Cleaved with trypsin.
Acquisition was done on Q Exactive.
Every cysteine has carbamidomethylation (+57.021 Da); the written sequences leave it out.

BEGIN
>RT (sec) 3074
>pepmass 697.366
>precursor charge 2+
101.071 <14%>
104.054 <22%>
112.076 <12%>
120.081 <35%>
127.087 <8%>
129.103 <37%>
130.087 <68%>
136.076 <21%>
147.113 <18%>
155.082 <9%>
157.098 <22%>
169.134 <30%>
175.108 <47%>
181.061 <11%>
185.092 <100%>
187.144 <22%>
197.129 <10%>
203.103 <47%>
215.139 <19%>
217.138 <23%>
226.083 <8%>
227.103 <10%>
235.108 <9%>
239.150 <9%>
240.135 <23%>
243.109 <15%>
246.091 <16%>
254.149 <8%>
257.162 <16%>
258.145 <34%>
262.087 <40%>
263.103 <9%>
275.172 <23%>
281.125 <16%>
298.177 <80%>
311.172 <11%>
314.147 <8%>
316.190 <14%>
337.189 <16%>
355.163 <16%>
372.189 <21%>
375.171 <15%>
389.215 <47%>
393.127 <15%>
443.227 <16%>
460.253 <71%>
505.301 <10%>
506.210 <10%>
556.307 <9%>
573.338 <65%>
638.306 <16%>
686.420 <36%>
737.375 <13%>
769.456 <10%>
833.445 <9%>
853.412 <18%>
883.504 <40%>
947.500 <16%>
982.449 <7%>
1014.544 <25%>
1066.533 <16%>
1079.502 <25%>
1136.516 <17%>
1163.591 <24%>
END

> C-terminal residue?
It is lysine (K).

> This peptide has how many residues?
12 residues in total.

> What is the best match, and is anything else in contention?
TTLMNM[+15.9949]ILANQK
How sure: very strong, 98%
Other possibilities: nothing close

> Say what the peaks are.
185.092 is b2-H2O, 298.177 is b3-H2O, 460.253 is y4, 130.087 is y1-NH3, 573.338 is y5, 175.108 is a2, 389.215 is y3, 203.103 is b2, 883.504 is y8-CH4SO, 262.087 is internal NM[+15.9949], 129.103 is y1-H2O, 686.420 is y6, 258.145 is y2-NH3, 1014.544 is y9-CH4SO, 275.172 is y2, 104.054 is M immonium, 187.144 is internal TL-CO, 372.189 is y3-NH3, 215.139 is internal TL, 147.113 is y1, 443.227 is y4-NH3, 947.500 is y8, 246.091 is internal MN, 257.162 is y2-H2O, 243.109 is internal NQ, 375.171 is internal NM[+15.9949]I, 393.127 is internal MNM[+15.9949], 316.190 is b3, 101.071 is Q immonium, 506.210 is internal LMNM[+15.9949], 197.129 is internal TL-H2O, 769.456 is y7-CH4SO, 556.307 is y5-NH3, 314.147 is internal ANQ